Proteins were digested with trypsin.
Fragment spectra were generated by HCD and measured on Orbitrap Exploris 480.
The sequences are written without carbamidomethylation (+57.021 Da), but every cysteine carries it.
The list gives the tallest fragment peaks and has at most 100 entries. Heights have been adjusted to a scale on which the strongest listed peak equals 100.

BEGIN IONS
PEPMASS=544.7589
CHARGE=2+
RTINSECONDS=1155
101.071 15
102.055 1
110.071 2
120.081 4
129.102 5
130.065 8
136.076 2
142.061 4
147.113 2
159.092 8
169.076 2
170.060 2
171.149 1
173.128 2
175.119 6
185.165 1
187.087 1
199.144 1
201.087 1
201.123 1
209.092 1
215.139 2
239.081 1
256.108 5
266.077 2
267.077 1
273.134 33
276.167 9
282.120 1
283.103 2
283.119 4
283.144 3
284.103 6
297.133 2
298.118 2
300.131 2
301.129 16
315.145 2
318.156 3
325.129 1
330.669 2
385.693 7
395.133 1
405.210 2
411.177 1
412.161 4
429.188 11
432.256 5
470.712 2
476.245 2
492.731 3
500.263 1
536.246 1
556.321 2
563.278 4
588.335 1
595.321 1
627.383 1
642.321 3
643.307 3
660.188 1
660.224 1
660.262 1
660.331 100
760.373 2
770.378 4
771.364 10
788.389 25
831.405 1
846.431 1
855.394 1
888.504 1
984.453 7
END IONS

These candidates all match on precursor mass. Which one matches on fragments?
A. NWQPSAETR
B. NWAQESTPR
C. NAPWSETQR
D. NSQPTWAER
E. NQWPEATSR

A fits best.

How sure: almost certain, 99%
Marked peaks: 101.071 -> Q immonium, 102.055 -> E immonium, 159.092 -> W immonium, 175.119 -> y1, 201.087 -> internal-AE, 273.134 -> a2, 276.167 -> y2, 283.119 -> b2-H2O, 284.103 -> b2-NH3, 301.129 -> b2, 315.145 -> internal-WQ, 330.669 -> y6++, 385.693 -> y7-H2O++, 405.210 -> y3, 411.177 -> b3-H2O, 412.161 -> b3-NH3, 429.188 -> b3, 476.245 -> y4, 536.246 -> p-NH3++, 563.278 -> y5, 642.321 -> y6-H2O, 643.307 -> y6-NH3, 660.331 -> y6, 770.378 -> y7-H2O, 771.364 -> y7-NH3, 788.389 -> y7